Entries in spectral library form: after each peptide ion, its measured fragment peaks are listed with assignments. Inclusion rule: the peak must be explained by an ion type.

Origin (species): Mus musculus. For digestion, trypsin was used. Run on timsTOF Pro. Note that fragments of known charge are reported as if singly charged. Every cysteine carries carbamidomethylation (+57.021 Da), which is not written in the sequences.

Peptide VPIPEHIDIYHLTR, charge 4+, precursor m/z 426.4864
251.150[13.64] internal-HI
276.164[7.45] y2+
336.184[5.65] y5-H2O++
364.160[37.70] internal-PEH
389.248[30.03] y3+
477.246[13.49] internal-IPEH
526.308[35.06] y4+
589.321[9.81] b10++
592.272[26.44] internal-PEHID
639.835[6.75] y10-H2O++
688.361[6.18] y11-H2O++
689.369[49.78] y5+
697.372[4.16] y11++
705.354[10.41] internal-PEHIDI
802.457[29.08] y6+
900.461[10.13] y7-NH3+
917.479[100.00] y7+
1030.569[51.76] y8+
1167.625[47.44] y9+
1393.720[19.59] y11+
Est. probability: 0.99

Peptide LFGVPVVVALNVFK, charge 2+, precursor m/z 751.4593
228.132[1.82] internal-LN
233.164[7.56] a2+
296.196[3.47] internal-VPV
318.180[27.69] b3+
389.255[23.79] a4+
395.265[4.03] internal-VPVV
417.250[9.94] b4+
466.299[4.08] internal-PVVVA
507.291[6.31] y4+
514.301[3.14] b5+
620.372[5.01] y5+
674.383[3.74] y6-NH3+
691.415[21.50] y6+
790.478[13.76] y7+
889.553[18.30] y8+
988.611[3.12] y9+
989.619[3.30] y9+ 13C
1085.671[100.00] y10+
1184.742[3.52] y11+
1241.766[3.46] y12+
Est. probability: 0.99